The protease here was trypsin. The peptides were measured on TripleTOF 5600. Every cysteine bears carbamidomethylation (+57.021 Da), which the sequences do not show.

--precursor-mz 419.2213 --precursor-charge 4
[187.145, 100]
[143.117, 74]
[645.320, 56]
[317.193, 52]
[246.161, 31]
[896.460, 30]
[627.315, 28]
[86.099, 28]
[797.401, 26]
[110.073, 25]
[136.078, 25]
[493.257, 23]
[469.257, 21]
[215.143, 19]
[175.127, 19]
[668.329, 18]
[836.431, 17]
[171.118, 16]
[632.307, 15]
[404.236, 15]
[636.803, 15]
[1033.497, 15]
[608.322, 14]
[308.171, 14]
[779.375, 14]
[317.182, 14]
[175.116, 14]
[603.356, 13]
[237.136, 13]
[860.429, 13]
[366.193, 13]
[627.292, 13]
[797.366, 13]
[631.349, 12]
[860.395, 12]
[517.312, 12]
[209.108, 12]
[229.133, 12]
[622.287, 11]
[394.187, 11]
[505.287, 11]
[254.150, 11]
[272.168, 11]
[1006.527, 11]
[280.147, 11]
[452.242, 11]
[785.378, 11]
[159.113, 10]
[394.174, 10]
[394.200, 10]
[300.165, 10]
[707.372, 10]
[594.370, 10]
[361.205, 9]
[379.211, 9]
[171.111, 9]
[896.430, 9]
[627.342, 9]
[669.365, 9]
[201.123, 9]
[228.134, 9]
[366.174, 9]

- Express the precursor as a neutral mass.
  1672.856 Da, i.e. (m/z − 1.00728) × 4.

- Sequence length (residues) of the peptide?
  It contains 16 residues.

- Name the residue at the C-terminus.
  Arginine, R.

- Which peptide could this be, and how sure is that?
  #1 GITINAAHVEYSTAAR (0.99)

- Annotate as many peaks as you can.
  immonium L/I 86.10, immonium H 110.07, immonium Y 136.08, a_2 143.12, b_2 171.11, y_1 175.12, y_2-NH3 229.13, b_3-H2O 254.15, y_3-NH3 300.17, int. AHV 308.17, y_3 317.19, int. HVE 366.17, y_12-NH3 2+ 636.80, y_12 2+ 645.32, y_6 668.33, y_7-H2O 779.38, y_7 797.37, y_8 896.46, b_10 1006.53, y_9 1033.50